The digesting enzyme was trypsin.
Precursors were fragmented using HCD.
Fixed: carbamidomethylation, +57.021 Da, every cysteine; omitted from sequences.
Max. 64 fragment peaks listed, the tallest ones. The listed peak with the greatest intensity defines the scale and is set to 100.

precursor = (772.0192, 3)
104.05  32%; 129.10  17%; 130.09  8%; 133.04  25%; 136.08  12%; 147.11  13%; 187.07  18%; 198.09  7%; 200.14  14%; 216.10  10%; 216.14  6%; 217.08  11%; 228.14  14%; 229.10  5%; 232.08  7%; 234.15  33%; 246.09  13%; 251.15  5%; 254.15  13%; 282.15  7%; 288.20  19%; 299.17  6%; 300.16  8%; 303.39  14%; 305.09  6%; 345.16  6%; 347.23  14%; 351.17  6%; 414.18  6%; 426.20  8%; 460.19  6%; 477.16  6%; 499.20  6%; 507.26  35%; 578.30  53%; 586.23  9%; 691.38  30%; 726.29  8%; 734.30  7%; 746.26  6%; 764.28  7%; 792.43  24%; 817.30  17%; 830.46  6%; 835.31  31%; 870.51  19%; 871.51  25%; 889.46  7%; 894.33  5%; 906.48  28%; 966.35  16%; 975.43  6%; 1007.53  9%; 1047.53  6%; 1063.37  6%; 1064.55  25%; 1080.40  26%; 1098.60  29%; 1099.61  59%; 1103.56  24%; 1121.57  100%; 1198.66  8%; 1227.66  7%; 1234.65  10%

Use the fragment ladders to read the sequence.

The precursor ion (m/z 772.0192, charge 3+) has a neutral mass of 2313.036 Da.

y ions: C-terminus first, starting mass water plus a proton (19.018):
y1 147.11: +128.09 = K
y2 234.15: +87.04 = S
y3 347.23: +113.08 = L/I
y4 507.26: +160.03 = C(+57.02)
y5 578.30: +71.04 = A
y6 691.38: +113.08 = L/I
y7 792.43: +101.05 = T
y8 906.48: +114.05 = N
y9 1007.53: +101.05 = T
y10 1064.55: +57.02 = G
y11 1121.57: +57.02 = G
y12 1234.65: +113.08 = L/I
From the end of the y ladder to the whole peptide (MH+): 1079.39 = residues not identified by this step

b series from the N-terminal end, starting value H+ (1.007):
b ion 187.07: +186.06 = a mass that would fit W, or A + D, or E + G
b ion 300.16: +113.09 = L/I
b ion 460.19: +160.03 = C(+57.02)
b ion 764.28: +304.09 = residues not identified by this step
b ion 835.31: +71.03 = A
b ion 966.35: +131.04 = M
b ion 1080.40: +114.05 = N

Putting the steps together: {186.06}LC{304.09}AMNLGGTNTLACLSK. This is not a full sequence. Each L may be isoleucine.

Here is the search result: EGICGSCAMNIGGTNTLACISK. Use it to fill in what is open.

The gap of 186.06 is EG, calculated 186.064.
The gap of 304.09 is GSC(+57.02), calculated 304.084.
Whole peptide: calculated 2313.022 Da, measured 2313.036.

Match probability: 99%
Ions assigned:
* 104.05 = imm M
* 129.10 = y1-H2O+
* 130.09 = y1-NH3+
* 133.04 = imm C(cam)
* 147.11 = y1+
* 187.07 = b2+
* 198.09 = int TN-H2O
* 200.14 = int NI-CO
* 216.10 = int TN
* 216.14 = y2-H2O+
* 228.14 = int NI
* 232.08 = int CA
* 234.15 = y2+
* 246.09 = int MN
* 282.15 = b3-H2O+
* 300.16 = b3+
* 305.09 = int CGS
* 345.16 = int LAC
* 347.23 = y3+
* 460.19 = b4+
* 477.16 = int CAMN
* 499.20 = b5-H2O+
* 507.26 = y4+
* 578.30 = y5+
* 586.23 = b6-H2O+
* 691.38 = y6+
* 746.26 = b7-H2O+
* 764.28 = b7+
* 792.43 = y7+
* 817.30 = b8-H2O+
* 835.31 = b8+
* 906.48 = y8+
* 966.35 = b9+
* 1007.53 = y9+
* 1047.53 = y10-NH3+
* 1063.37 = b10-NH3+
* 1064.55 = y10+
* 1080.40 = b10+
* 1103.56 = y11-H2O+
* 1121.57 = y11+
* 1234.65 = y12+